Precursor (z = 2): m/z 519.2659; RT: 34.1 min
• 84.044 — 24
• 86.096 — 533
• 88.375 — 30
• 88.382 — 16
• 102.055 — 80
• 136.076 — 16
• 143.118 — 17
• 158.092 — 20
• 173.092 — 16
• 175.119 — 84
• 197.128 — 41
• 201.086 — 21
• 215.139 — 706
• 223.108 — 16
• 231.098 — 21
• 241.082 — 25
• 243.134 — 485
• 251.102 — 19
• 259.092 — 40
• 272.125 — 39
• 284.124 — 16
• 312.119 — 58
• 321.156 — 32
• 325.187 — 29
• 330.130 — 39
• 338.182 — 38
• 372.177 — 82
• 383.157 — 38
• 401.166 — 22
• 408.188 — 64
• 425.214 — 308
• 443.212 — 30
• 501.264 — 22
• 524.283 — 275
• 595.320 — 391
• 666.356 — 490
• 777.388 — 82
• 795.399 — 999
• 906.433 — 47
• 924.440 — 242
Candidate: LEEAAVSYR (confidence 99%)
Chemical formula: C45H72N12O16
Calculated monoisotopic mass: 1036.5189 Da
Precursor mass error: -1.6 ppm
Explained intensity: 96%
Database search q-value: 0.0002
Precursor neutral mass: 1036.517 Da
Residues the ladder does not order: none
Matched peaks: 84.044 (imm E-H2O), 86.096 (imm L/I), 102.055 (imm E), 136.076 (imm Y), 158.092 (y1-NH3), 173.092 (internal-EA-CO), 175.119 (y1), 201.086 (internal-EA), 215.139 (a2), 223.108 (internal-SY-CO), 231.098 (internal-EE-CO), 241.082 (internal-EE-H2O), 243.134 (b2), 251.102 (internal-SY), 259.092 (internal-EE), 272.125 (internal-EAA), 312.119 (internal-EEA-H2O), 321.156 (y2-NH3), 330.130 (internal-EEA), 338.182 (y2), 372.177 (b3), 401.166 (internal-EEAA), 408.188 (y3-NH3), 425.214 (y3), 443.212 (b4), 524.283 (y4), 595.320 (y5), 666.356 (y6), 777.388 (y7-H2O), 795.399 (y7), 906.433 (y8-H2O), 924.440 (y8)

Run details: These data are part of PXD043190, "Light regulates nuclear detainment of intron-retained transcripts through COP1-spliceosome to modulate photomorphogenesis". The origin of the sample is Arabidopsis thaliana. Cleavage enzyme: trypsin. The measurements used Orbitrap Fusion as the mass spectrometer and HCD for fragmentation.